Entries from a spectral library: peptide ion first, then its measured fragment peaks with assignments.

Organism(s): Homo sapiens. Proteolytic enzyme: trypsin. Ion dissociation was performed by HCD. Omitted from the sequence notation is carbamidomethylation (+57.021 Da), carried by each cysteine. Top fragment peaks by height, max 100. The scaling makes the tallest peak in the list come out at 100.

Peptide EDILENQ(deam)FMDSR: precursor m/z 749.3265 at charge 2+
{110.0711, 1}
{116.8011, 1}
{120.0811, 4} (imm F)
{121.5821, 1}
{129.1023, 5}
{129.7204, 1}
{131.9052, 2}
{136.0760, 14}
{151.5894, 1}
{155.4969, 2}
{165.6168, 2}
{175.1192, 10} (y1)
{181.0605, 4}
{187.0898, 2}
{192.1020, 4}
{193.1876, 2}
{199.0711, 5}
{199.1807, 12} (internal IL-28)
{201.1226, 4} (internal DI-28)
{205.0635, 3}
{209.0555, 2}
{215.1387, 4} (internal LE-28)
{217.0816, 5} (a2)
{226.0805, 3} (internal EN-18)
{227.0648, 24} (b2-18)
{227.1015, 3}
{227.1748, 4} (internal IL)
{229.1171, 8} (internal DI)
{229.3828, 2}
{235.1671, 2}
{237.1231, 3}
{243.1109, 4}
{243.1338, 17} (internal LE)
{244.0928, 3} (internal EN)
{245.0758, 89} (b2)
{245.1236, 2} (y2-17)
{262.1499, 99} (y2)
{285.2715, 2}
{294.1420, 4}
{312.1549, 21}
{330.1656, 11} (a3)
{340.1495, 17} (b3-18)
{356.1100, 3}
{356.2177, 4} (internal ILE)
{357.1768, 2} (internal LEN)
{358.1592, 64} (b3)
{360.1505, 3} (y3-17)
{377.1765, 23} (y3)
{423.2230, 3}
{425.2375, 9}
{443.2476, 3} (a4)
{453.2339, 9} (b4-18)
{471.2406, 4} (b4)
{487.2066, 5}
{508.2167, 21} (y4)
{562.6654, 3}
{571.3282, 3}
{600.2991, 3}
{633.3259, 4}
{635.3098, 12}
{655.2834, 49} (y5)
{683.8427, 3}
{707.8571, 4}
{766.3228, 4} (y6-18)
{784.3269, 21} (y6)
{825.3641, 3} (b7-18)
{880.3555, 4} (y7-18)
{881.3505, 10} (y7-17)
{897.3895, 15}
{898.3702, 80} (y7)
{992.3842, 4}
{1009.3920, 19} (y8-18)
{1010.3909, 21} (y8-17)
{1026.4269, 24}
{1027.4139, 100} (y8)
{1101.8771, 3}
{1139.5166, 12}
{1140.4965, 63} (y9)
{1253.5740, 4} (y10)
Reliability: secure

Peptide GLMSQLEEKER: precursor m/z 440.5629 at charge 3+
{101.0720, 14} (imm Q)
{102.0561, 2} (imm E)
{104.0481, 2}
{104.0539, 30} (imm M)
{105.0668, 8}
{110.0724, 3}
{111.4397, 1}
{120.0816, 11}
{129.1031, 8}
{129.6380, 1}
{133.1278, 2}
{136.0768, 4}
{137.1171, 2}
{143.1188, 100} (a2)
{146.0643, 4}
{157.1347, 6}
{169.1337, 2}
{171.1139, 14} (b2)
{175.1199, 8} (y1)
{181.0620, 2}
{185.1289, 10}
{185.1660, 15}
{191.0857, 7} (internal MS-28)
{197.1295, 2}
{213.1604, 14}
{215.1396, 2}
{216.0990, 17} (internal SQ)
{219.0805, 5} (internal MS)
{257.1330, 2}
{304.1628, 5} (y2)
{329.1289, 6} (internal MSQ-18)
{329.1831, 2} (internal SQL)
{335.2385, 1}
{337.1685, 1}
{347.1409, 7} (internal MSQ)
{355.2094, 1}
{355.8027, 1}
{402.2172, 6} (y6^2+)
{425.1127, 1}
{432.2604, 9} (y3)
{454.2734, 2}
{457.2440, 12} (y7-18^2+)
{457.7383, 18} (y7-17^2+)
{466.2494, 8} (y7^2+)
{478.2432, 1}
{483.2397, 6}
{492.2498, 2}
{500.7552, 4} (y8-18^2+)
{509.7644, 45} (y8^2+)
{514.3056, 1}
{543.2925, 2} (y4-18)
{554.3563, 13}
{556.3849, 13}
{561.3026, 15} (y4)
{566.2778, 8} (y9-18^2+)
{567.2643, 2}
{575.2856, 39} (y9^2+)
{576.7823, 2}
{583.3217, 3}
{611.4011, 2}
{669.3611, 1}
{669.4694, 10}
{672.3323, 2} (y5-18)
{690.3456, 33} (y5)
{696.4086, 8}
{767.4374, 5}
{768.4307, 2}
{803.4308, 35} (y6)
{914.4702, 2} (y7-17)
{931.4866, 8} (y7)
{933.4941, 2}
{1018.5127, 12} (y8)
{1019.5297, 2}
{1020.5178, 2}
{1047.0574, 2}
Reliability: secure

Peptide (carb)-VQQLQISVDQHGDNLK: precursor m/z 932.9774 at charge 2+
{122.4025, 6}
{123.6761, 6}
{129.0657, 7}
{131.1251, 6}
{132.3089, 6}
{135.5471, 6}
{135.9133, 6}
{142.9222, 6}
{143.0810, 24} (b1)
{146.0916, 7}
{146.3369, 7}
{147.1123, 8} (y1)
{149.7923, 7}
{158.9134, 7}
{175.1183, 11}
{185.1805, 7}
{196.4033, 7}
{214.1541, 15} (internal QL-28)
{217.8672, 6}
{228.1338, 36} (internal NL)
{233.3297, 6}
{239.1130, 7}
{239.7486, 6}
{240.0977, 28}
{242.1498, 34} (internal QL)
{243.1449, 8} (a2)
{245.5760, 7}
{250.0041, 7}
{254.1135, 16} (b2-17)
{257.1241, 46} (internal QQ)
{258.1081, 57}
{260.1956, 9} (y2)
{271.1393, 85} (b2)
{288.1656, 17}
{352.1974, 13}
{353.1810, 31}
{356.1914, 19}
{357.1759, 31}
{370.2079, 24} (internal QQL)
{371.1909, 17}
{374.2403, 7} (y3)
{383.1549, 8}
{384.5987, 7}
{385.9677, 8}
{391.7895, 10}
{399.1979, 46} (b3)
{400.1819, 77} (internal GDNL)
{411.1867, 7}
{446.8641, 7}
{481.2395, 13}
{494.2241, 14}
{509.2473, 8}
{512.2834, 13} (b4)
{513.2671, 18}
{537.2398, 9}
{543.2756, 8}
{546.2877, 46} (y5)
{555.1010, 7}
{557.1479, 8}
{593.3377, 30}
{634.2509, 8}
{665.3386, 9} (y6-18)
{666.3190, 9} (y6-17)
{683.3453, 34} (y6)
{689.2970, 11}
{709.2481, 8}
{755.6636, 8}
{755.7532, 8}
{794.3782, 19} (y7-17)
{811.4008, 29} (y7)
{926.4340, 48} (y8)
{938.4305, 16}
{958.7535, 8}
{966.4216, 14}
{1025.5033, 29} (y9)
{1031.1814, 9}
{1078.6680, 9}
{1106.0259, 16}
{1112.5303, 100} (y10)
{1147.0593, 12}
{1190.5404, 14}
{1207.6029, 8} (y11-18)
{1225.6160, 55} (y11)
{1333.9645, 9}
{1336.6526, 33} (y12-17)
{1353.6755, 37} (y12)
{1466.7531, 22} (y13)
{1657.4714, 8}
{1674.5919, 9}
Reliability: secure